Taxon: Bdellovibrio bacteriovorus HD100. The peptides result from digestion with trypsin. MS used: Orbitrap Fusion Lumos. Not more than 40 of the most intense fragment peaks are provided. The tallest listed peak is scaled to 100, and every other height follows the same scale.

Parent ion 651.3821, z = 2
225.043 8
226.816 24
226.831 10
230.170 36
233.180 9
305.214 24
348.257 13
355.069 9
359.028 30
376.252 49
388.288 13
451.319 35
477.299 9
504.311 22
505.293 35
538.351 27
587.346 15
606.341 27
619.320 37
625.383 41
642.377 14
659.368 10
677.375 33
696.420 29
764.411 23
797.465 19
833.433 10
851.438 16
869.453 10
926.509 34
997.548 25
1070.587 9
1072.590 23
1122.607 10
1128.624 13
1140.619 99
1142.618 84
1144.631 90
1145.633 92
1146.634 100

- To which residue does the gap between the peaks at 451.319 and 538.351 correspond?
  Here the gap is 87.032, a match for serine (S) with its residue mass of 87.032.

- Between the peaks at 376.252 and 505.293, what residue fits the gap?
  The two peaks differ by 129.041; this matches glutamate (E), residue mass 129.043.

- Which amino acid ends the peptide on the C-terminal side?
  The residue is lysine (K).

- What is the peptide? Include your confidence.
  (tmtpro)-AETASSK(tmtpro)
Est. probability: 0.99

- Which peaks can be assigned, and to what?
    305.214 cleaved tag
  348.257 a1
  376.252 b1
  451.319 y1
  477.299 a2
  505.293 b2
  538.351 y2
  606.341 b3
  625.383 y3
  642.377 precursor-H2O^2
  659.368 b4-H2O
  677.375 b4
  696.420 y4
  764.411 b5
  797.465 y5
  833.433 b6-H2O
  851.438 b6
  926.509 y6

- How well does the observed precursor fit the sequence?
  Error +1.0 ppm vs. calculated m/z 651.3815.